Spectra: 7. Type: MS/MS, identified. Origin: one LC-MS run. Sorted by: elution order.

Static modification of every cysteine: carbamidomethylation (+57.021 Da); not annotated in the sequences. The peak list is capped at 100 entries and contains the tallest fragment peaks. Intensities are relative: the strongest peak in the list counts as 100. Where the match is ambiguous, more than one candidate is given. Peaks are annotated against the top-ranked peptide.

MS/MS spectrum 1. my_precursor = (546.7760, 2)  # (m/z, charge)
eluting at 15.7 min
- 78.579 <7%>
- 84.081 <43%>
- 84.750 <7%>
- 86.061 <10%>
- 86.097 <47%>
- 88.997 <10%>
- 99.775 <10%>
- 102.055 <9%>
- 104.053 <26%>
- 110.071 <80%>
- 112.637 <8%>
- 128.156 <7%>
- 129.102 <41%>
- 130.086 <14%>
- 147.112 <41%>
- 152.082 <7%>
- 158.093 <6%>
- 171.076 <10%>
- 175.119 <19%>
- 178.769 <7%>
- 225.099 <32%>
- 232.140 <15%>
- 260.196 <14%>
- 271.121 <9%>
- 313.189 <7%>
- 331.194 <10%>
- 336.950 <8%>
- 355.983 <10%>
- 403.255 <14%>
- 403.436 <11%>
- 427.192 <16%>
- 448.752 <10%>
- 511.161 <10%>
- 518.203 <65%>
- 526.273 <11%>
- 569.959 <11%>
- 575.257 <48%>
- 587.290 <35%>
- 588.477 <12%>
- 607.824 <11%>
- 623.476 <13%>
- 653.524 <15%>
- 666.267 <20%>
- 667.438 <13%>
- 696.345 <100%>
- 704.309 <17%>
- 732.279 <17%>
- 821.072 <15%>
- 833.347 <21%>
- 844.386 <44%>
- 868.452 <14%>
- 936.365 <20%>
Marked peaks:
| m/z | ion |
|---|---|
| 84.08 | K-NH3 immonium |
| 86.10 | L/I immonium |
| 102.06 | E immonium |
| 110.07 | H immonium |
| 129.10 | y1-H2O |
| 130.09 | y1-NH3 |
| 147.11 | y1 |
| 225.10 | b2 |
| 260.20 | y2 |
| 704.31 | b7 |
| 833.35 | b8 |
| 868.45 | y8 |
Assignment: HSHEAAAEIK
P(correct): 0.90
Explained intensity: 35%
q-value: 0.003
Taxon: Schistosoma mansoni
Stretches of unproven order: H1-S2, H3-A7

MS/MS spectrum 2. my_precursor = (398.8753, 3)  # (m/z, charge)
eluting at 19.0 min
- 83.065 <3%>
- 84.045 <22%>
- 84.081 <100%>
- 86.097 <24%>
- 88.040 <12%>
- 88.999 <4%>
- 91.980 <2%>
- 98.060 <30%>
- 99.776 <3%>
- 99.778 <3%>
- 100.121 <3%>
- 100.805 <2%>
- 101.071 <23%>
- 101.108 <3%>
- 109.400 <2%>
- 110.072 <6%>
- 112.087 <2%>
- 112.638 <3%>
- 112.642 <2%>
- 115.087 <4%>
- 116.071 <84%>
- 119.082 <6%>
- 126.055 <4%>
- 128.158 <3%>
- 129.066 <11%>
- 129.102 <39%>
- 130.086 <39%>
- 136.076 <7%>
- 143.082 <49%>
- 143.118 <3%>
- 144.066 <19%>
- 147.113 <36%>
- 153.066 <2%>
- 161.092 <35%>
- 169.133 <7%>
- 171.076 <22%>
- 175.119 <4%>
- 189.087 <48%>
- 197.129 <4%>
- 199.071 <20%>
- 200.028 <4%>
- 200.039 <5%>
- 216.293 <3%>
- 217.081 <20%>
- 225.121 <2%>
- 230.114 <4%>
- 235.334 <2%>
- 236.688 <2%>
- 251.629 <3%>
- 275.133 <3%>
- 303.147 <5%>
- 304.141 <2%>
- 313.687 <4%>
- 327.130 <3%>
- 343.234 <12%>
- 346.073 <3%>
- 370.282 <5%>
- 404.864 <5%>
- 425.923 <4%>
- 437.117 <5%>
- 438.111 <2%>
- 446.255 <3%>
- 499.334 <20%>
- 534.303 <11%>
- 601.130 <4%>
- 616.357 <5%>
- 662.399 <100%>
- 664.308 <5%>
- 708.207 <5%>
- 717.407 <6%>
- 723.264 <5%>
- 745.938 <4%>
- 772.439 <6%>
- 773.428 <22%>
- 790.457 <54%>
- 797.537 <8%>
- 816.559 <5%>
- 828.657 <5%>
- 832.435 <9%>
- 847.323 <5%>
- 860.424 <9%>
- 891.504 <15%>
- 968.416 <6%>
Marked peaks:
| m/z | ion |
|---|---|
| 84.05 | Q-NH3 immonium |
| 84.08 | K-NH3 immonium |
| 88.04 | D immonium |
| 101.07 | Q immonium |
| 101.11 | K immonium |
| 112.09 | R-NH3 immonium |
| 129.10 | y1-H2O |
| 130.09 | y1-NH3 |
| 136.08 | Y immonium |
| 147.11 | y1 |
| 161.09 | a2 |
| 171.08 | b2-H2O |
| 189.09 | b2 |
| 343.23 | y3 |
| 446.26 | y7++ |
| 499.33 | y4 |
| 662.40 | y5 |
| 773.43 | y6-NH3 |
| 790.46 | y6 |
| 891.50 | y7 |
Assignment: STDTQYRPVK
P(correct): 0.99
Explained intensity: 56%
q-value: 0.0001
Stretches of unproven order: S1-T2, P8-V9

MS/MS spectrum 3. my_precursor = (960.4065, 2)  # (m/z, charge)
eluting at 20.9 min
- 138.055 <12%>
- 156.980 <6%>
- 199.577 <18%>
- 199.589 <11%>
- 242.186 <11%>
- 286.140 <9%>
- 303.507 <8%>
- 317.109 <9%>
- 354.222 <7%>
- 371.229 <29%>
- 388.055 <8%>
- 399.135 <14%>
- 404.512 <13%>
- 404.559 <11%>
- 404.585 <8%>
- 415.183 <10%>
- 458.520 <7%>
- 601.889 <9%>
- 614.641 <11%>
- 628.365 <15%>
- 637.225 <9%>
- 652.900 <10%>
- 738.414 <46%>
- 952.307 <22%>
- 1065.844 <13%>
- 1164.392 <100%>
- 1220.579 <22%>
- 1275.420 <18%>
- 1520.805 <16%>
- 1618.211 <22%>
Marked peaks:
| m/z | ion |
|---|---|
| 242.19 | b2 |
| 371.23 | b3 |
| 399.14 | y3 |
| 628.37 | b5 |
| 637.23 | internal PDHDGD |
| 738.41 | b6-H2O |
| 952.31 | y8 |
| 1164.39 | y10 |
| 1220.58 | b10 |
| 1275.42 | y11-NH3 |
Assignment: LKEEKQPDHDGDECGY
P(correct): 0.90
Explained intensity: 57%
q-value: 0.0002
Stretches of unproven order: L1-K2, E4-K5, P7-D8, H9-D10, G11-E13, C14-Y16

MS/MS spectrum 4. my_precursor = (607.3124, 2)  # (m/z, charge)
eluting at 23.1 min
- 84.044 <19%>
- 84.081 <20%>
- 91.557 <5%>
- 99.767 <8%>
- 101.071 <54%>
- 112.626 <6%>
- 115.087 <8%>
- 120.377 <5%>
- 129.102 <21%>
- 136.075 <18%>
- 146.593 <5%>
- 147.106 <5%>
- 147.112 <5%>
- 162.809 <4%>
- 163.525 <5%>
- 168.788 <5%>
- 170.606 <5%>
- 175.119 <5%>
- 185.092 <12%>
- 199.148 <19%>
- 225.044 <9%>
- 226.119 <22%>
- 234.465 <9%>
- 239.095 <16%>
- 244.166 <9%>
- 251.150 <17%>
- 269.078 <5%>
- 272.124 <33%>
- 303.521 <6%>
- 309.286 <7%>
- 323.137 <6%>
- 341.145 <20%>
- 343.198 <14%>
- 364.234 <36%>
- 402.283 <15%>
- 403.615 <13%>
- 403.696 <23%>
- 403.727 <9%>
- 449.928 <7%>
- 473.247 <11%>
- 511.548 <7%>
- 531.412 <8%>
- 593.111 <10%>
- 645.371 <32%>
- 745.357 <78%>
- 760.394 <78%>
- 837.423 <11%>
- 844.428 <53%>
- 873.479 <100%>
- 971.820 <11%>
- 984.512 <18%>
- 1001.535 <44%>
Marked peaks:
| m/z | ion |
|---|---|
| 84.04 | Q-NH3 immonium |
| 84.08 | K-NH3 immonium |
| 101.07 | Q immonium |
| 129.10 | y1-H2O |
| 147.11 | y1 |
| 185.09 | a2 |
| 323.14 | b3-H2O |
| 341.15 | b3 |
| 402.28 | y3 |
| 645.37 | y5 |
| 760.39 | y6 |
| 873.48 | y7 |
| 984.51 | y8-NH3 |
| 1001.54 | y8 |
Assignment: DPQLDQDRVK
P(correct): 0.99
Explained intensity: 46%
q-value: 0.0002
Taxon: Schistosoma mansoni
Stretches of unproven order: D1-P2, Q6-D7, R8-V9

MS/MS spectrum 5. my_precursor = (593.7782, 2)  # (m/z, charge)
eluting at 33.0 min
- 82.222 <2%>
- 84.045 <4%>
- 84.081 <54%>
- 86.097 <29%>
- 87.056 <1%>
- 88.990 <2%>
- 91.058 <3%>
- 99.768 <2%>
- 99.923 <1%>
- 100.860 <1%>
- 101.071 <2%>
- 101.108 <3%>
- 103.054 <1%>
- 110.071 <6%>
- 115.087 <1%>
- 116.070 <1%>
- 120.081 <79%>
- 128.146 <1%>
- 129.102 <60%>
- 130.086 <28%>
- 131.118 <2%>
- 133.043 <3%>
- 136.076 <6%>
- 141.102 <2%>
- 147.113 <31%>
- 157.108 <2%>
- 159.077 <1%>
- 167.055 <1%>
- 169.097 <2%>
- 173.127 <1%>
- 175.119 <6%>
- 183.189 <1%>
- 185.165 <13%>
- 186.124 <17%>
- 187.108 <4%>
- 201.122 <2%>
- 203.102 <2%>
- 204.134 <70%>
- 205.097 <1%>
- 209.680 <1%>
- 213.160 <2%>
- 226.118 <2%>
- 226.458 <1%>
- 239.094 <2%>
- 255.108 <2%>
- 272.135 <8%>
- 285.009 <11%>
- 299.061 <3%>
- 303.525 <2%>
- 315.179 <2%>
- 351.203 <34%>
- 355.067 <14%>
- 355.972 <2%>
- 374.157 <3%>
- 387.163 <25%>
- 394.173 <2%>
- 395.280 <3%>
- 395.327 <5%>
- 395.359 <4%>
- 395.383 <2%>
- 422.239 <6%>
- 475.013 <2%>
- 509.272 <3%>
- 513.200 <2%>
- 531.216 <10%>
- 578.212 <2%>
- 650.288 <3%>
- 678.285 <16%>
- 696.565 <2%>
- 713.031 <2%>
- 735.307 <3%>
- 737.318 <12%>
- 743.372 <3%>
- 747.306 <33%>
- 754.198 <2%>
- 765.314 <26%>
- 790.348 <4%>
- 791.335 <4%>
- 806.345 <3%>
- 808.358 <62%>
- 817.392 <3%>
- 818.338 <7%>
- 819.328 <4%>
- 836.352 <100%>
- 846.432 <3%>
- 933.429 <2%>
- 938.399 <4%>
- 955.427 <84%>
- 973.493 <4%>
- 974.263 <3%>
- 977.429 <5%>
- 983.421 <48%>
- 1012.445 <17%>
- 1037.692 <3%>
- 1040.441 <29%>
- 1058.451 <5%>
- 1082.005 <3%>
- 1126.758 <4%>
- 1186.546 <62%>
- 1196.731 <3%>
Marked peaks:
| m/z | ion |
|---|---|
| 84.08 | K-NH3 immonium |
| 101.11 | K immonium |
| 120.08 | F immonium |
| 129.10 | y1-H2O |
| 130.09 | y1-NH3 |
| 147.11 | y1 |
| 159.08 | internal SA |
| 186.12 | y2-H2O |
| 187.11 | y2-NH3 |
| 204.13 | y2 |
| 205.10 | internal FG |
| 255.11 | b2-NH3 |
| 272.14 | b2 |
| 351.20 | y3 |
| 374.16 | b7-H2O++ |
| 387.16 | b3 |
| 422.24 | y4 |
| 509.27 | y5 |
| 513.20 | b5-H2O |
| 531.22 | b5 |
| 650.29 | a6 |
| 678.29 | b6 |
| 737.32 | a7 |
| 743.37 | y7 |
| 747.31 | b7-H2O |
| 765.31 | b7 |
| 808.36 | a8 |
| 818.34 | b8-H2O |
| 819.33 | b8-NH3 |
| 836.35 | b8 |
| 955.43 | a9 |
| 983.42 | b9 |
| 1012.45 | y10-H2O |
| 1040.44 | b10 |
| 1186.55 | p |
Assignment: RDDGSFSAFGK
P(correct): 0.99
Explained intensity: 81%
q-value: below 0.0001
Taxon: Schistosoma mansoni
Stretches of unproven order: R1-D2

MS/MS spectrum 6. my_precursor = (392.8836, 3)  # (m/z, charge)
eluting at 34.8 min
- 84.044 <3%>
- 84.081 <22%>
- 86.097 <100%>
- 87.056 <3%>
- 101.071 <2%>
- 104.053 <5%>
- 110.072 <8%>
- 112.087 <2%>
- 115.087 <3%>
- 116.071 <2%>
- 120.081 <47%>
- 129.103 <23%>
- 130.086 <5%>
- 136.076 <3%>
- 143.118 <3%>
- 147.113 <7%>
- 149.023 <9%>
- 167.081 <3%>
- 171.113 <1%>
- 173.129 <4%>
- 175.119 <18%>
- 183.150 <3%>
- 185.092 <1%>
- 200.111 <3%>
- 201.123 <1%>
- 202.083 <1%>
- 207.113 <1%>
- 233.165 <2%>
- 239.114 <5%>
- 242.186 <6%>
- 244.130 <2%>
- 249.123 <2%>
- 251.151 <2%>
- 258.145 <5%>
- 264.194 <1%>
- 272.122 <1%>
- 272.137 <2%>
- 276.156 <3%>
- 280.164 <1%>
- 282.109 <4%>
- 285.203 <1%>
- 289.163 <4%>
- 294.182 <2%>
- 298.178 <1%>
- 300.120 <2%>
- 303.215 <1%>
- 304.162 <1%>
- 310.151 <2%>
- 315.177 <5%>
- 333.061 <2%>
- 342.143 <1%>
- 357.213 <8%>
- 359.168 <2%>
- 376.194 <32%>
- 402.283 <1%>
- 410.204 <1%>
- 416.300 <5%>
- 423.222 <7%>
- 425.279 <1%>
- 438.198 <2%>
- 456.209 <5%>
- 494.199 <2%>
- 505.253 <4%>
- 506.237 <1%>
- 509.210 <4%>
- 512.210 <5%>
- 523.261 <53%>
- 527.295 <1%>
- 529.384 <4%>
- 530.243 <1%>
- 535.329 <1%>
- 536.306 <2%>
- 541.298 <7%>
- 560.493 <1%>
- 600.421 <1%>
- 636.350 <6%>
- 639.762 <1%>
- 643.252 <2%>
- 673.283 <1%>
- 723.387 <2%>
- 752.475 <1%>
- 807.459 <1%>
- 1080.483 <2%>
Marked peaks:
| m/z | ion |
|---|---|
| 84.08 | K-NH3 immonium |
| 86.10 | L/I immonium |
| 87.06 | N immonium |
| 112.09 | R-NH3 immonium |
| 120.08 | F immonium |
| 167.08 | internal PS-H2O |
| 173.13 | internal SI-CO |
| 175.12 | y1 |
| 185.09 | internal PS |
| 201.12 | internal SI |
| 202.08 | internal SN |
| 242.19 | b2 |
| 244.13 | internal KD |
| 272.14 | y2-NH3 |
| 280.16 | internal PSI-H2O |
| 282.11 | internal DPS-H2O |
| 289.16 | y2 |
| 298.18 | internal PSI |
| 300.12 | internal DPS |
| 357.21 | b3 |
| 359.17 | y3-NH3 |
| 376.19 | y3 |
| 505.25 | y4-H2O |
| 506.24 | y4-NH3 |
| 523.26 | y4 |
| 541.30 | b5 |
| 636.35 | y5 |
| 723.39 | y6 |
Assignment: LKDPSIFSNR
P(correct): 0.99
Explained intensity: 67%
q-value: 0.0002
Taxon: Schistosoma mansoni
Stretches of unproven order: L1-K2
Probably mixed in: THASDMLFEK (3+), giving y1 147.11, b2 239.11, y2 276.16, b3 310.15, y3 423.22, b5 512.21, y4 536.31, b6 643.25

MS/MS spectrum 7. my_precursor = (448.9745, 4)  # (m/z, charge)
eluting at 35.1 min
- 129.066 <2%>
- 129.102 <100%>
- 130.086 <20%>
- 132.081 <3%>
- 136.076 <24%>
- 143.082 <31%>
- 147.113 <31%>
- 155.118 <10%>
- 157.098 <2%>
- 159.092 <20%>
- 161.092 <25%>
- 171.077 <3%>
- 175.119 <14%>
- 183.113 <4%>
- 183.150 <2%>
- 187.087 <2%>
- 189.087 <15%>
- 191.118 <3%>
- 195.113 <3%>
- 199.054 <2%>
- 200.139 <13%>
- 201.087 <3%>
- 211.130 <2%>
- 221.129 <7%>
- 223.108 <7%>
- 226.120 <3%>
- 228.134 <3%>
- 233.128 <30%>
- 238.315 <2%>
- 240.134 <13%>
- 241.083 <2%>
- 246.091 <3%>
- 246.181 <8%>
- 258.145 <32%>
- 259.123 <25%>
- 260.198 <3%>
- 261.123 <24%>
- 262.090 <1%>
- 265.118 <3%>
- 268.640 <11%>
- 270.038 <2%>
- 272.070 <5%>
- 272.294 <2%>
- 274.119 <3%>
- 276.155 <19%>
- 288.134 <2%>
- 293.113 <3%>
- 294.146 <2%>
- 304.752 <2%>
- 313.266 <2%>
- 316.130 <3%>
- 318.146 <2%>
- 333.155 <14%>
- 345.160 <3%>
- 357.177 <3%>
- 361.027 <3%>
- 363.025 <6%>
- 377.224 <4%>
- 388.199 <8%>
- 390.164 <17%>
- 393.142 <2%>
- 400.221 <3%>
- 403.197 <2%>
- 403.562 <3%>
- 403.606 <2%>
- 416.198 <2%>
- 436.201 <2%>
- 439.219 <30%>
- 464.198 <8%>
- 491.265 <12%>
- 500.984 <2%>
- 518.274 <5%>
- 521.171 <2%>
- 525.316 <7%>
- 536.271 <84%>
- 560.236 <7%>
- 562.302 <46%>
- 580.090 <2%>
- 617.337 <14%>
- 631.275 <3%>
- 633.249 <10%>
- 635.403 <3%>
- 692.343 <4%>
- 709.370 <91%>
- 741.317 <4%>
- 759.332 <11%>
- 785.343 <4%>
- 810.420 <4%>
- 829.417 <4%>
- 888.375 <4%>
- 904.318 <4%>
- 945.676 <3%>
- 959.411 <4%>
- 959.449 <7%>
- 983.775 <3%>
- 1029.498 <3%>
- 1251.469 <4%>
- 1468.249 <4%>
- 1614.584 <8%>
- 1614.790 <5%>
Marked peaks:
| m/z | ion |
|---|---|
| 129.10 | y1-H2O |
| 130.09 | y1-NH3 |
| 136.08 | Y immonium |
| 147.11 | y1 |
| 159.09 | W immonium |
| 183.11 | b2-NH3 |
| 200.14 | b2 |
| 258.15 | y2-H2O |
| 268.64 | y4++ |
| 276.16 | y2 |
| 390.16 | internal PYE |
| 400.22 | b4 |
| 439.22 | y3 |
| 536.27 | y4 |
| 829.42 | b7 |
Assignment: AKAEKDWEEAVPYEK
P(correct): 0.99
Explained intensity: 40%
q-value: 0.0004
Taxon: Schistosoma mansoni
Stretches of unproven order: A1-K2, A3-E4, K5-W7, E8-V11

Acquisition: Biological source: Schistosoma mansoni. The study maps the proteins of the esophagus and gut of adult Schistosoma mansoni to find vaccine candidates targeted by protective immunity. Dissected esophageal fragments and male heads were compared by shotgun proteomics with the posterior third of the male body, used as a reference proteome for relative quantification. Recorded for this sample: material: esophageal fragment; time: adult, 45 days after mouse infection. The enzyme used for digestion was trypsin.